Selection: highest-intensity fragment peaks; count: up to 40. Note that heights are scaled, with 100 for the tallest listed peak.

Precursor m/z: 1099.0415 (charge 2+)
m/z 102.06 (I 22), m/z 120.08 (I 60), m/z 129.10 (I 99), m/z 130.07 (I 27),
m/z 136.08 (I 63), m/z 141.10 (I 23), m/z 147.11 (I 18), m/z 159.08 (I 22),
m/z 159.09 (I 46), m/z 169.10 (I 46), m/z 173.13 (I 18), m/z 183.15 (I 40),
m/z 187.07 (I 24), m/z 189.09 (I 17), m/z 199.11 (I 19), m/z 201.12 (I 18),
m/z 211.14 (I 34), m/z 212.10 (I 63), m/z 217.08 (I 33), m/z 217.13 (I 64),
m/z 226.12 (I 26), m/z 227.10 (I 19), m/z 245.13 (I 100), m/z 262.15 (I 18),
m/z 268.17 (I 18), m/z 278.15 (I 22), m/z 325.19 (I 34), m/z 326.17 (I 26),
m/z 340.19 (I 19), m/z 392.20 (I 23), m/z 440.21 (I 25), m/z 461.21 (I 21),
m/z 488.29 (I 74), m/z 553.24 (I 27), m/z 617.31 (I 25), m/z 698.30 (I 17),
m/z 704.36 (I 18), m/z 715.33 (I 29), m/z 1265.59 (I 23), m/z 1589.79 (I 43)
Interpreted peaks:
ion	m/z
immonium E	102.06
immonium F	120.08
y1-18	129.10
y1	147.11
a2	189.09
b2	217.08
y2	278.15
PNI internal	325.19
DPI internal	326.17
PFF internal	392.20
PNID internal	440.21
b4	461.21
y4	488.29
y6	704.36
y11	1265.59
y14	1589.79
Putative IDs: {"SEPFFPNIDFDAITDPIMK": 0.90}
Modifications: none; Theoretical neutral mass: 2196.0449 Da; Explained intensity: 41%; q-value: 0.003; Species: Homo sapiens; Residues the ladder does not order: S1-E2, P3-F4, P6-I8, D9-I13, T14-D15, P16-I17

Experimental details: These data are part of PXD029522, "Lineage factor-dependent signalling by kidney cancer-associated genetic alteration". The sample is from Homo sapiens. Sample details: material: cells; health: clear cell renal cell carcinoma; treatment: anti-PAX8 pull-down. Proteolysis was carried out with trypsin. Mass spectrometer: Q Exactive. Fragmentation method: HCD.